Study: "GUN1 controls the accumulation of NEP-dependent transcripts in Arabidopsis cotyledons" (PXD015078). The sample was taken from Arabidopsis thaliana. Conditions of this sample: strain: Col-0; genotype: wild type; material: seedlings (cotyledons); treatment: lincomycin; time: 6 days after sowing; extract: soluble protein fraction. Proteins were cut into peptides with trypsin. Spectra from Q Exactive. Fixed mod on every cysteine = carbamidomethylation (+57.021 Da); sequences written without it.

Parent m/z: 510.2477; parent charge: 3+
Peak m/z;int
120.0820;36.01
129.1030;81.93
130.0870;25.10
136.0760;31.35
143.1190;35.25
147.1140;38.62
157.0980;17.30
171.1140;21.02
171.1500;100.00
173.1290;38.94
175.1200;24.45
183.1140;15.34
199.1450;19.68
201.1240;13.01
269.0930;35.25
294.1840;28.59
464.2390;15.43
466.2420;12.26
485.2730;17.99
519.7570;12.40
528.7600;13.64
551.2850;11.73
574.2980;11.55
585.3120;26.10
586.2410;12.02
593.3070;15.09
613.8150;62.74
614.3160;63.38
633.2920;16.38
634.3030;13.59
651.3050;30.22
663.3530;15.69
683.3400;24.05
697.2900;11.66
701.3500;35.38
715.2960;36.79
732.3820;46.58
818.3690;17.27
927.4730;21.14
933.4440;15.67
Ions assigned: y1 +K 147.1140; y5 715.2960; b5 485.2730; b6 +E 614.3160; b7 +S 701.3500; y1-H2O 129.1030; y1-NH3 130.0870; y5-CH4SO 651.3050; y5-H2O 697.2900; b7-H2O 683.3400; imm(Y) 136.0760
Likeliest peptide: KGVEAESIEEM(ox)YK - probable
Modified residues: oxidation on M11; Formula: C65H105N15O25S; Precursor mass error: +5.6 ppm; Cleavages seen: 5 of 12; Neutral mass: 1527.721 Da